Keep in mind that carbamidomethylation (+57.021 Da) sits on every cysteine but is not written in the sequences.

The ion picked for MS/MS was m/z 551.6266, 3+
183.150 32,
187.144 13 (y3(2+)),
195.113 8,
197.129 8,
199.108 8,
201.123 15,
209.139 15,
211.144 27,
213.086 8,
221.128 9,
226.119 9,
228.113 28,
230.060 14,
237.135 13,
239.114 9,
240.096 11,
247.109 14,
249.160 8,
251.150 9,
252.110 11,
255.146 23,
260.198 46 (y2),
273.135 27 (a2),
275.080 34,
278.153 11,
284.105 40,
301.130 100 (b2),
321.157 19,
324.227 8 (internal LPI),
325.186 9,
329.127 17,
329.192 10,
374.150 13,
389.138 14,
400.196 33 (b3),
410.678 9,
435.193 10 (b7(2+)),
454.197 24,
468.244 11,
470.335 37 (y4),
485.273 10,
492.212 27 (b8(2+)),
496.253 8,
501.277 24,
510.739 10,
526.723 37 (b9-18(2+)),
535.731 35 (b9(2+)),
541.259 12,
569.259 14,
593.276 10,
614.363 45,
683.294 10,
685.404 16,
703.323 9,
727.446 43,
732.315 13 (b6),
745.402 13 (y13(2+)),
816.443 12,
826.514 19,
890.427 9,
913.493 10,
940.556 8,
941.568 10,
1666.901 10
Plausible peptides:
* YHVM(ox)ANHNSLPILK (confidence 99%)
Mods: oxidation on M4; Precursor mass error: +4.5 ppm; Matched intensity: 34%; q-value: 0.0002; Protein match: Zinc finger protein 512 (ZNF512, Q96ME7); Observed mass: 1651.858 Da; Order not shown by the fragments: M4-N6, L13-K14

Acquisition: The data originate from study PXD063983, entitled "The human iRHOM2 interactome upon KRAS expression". Taxonomy: Homo sapiens. Sample conditions: material: cells (anti-HA immunoprecipitate); genotype: HA-iRhom2 wild type; treatment: KRAS G12V expression; medium: DMEM high glucose with 10% FBS; extract: anti-HA pull-down, on-bead tryptic digest. Digested with trypsin. MS instrument: Q Exactive | fragmentation: HCD.